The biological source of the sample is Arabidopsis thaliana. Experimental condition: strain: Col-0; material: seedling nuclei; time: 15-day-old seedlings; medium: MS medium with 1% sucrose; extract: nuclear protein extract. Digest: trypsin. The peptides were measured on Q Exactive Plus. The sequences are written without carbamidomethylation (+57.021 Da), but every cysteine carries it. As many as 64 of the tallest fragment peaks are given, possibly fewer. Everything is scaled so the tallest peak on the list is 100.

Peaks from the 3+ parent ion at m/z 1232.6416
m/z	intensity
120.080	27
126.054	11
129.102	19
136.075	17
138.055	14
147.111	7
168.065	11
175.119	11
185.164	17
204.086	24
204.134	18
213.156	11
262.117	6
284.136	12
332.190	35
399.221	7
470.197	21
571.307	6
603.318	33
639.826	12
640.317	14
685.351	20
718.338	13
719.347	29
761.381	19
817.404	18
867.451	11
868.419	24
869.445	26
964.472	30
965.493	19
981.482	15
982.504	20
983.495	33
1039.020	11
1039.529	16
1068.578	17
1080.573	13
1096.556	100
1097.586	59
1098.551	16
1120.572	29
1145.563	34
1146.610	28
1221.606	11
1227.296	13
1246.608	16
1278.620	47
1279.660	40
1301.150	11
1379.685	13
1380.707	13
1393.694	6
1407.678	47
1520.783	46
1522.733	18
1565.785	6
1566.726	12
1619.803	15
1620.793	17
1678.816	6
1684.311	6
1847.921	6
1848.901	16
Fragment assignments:
| m/z | ion |
|---|---|
| 120.080 | imm F |
| 129.102 | y1-H2O |
| 147.111 | y1 |
| 185.164 | a2 |
| 204.134 | y2 |
| 213.156 | b2 |
| 284.136 | int(PW) |
| 332.190 | y4 |
| 399.221 | int(LGID) |
| 470.197 | int(PWGE) |
| 571.307 | b5 |
| 603.318 | y6 |
| 639.826 | y13 2+ |
| 685.351 | b6 |
| 718.338 | y7 |
| 817.404 | y8 |
| 868.419 | b16 2+ |
| 869.445 | b8 |
| 964.472 | y9 |
| 965.493 | b9-H2O |
| 982.504 | b18 2+ |
| 983.495 | b9 |
| 1039.020 | b19 2+ |
| 1039.529 | b19 2+ M+1 |
| 1096.556 | b10 |
| 1120.572 | y11 |
| 1221.606 | y12 |
| 1278.620 | y13 |
| 1279.660 | b24-H2O 2+ |
| 1379.685 | b12 |
| 1407.678 | y14 |
| 1520.783 | y15 |
| 1565.785 | b14 |
| 1619.803 | y16 |
| 1620.793 | y16 M+1 |
| 1678.816 | b15 |
| 1847.921 | y18 |
Candidates:
1. IVSDRNPSNLPWGELGIDLVIEGTGVFVDRDGAGK, firm
Monoisotopic mass: 3694.8955 Da
Error: +2.0 ppm
Share of listed intensity explained: 65%
Cleavages seen: 25 of 34
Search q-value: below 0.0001
Residues the ladder does not order: I1-V2, S3-R5, P7-S8, P11-W12, G13-E14, G25-V26, R30-D31, G32-A33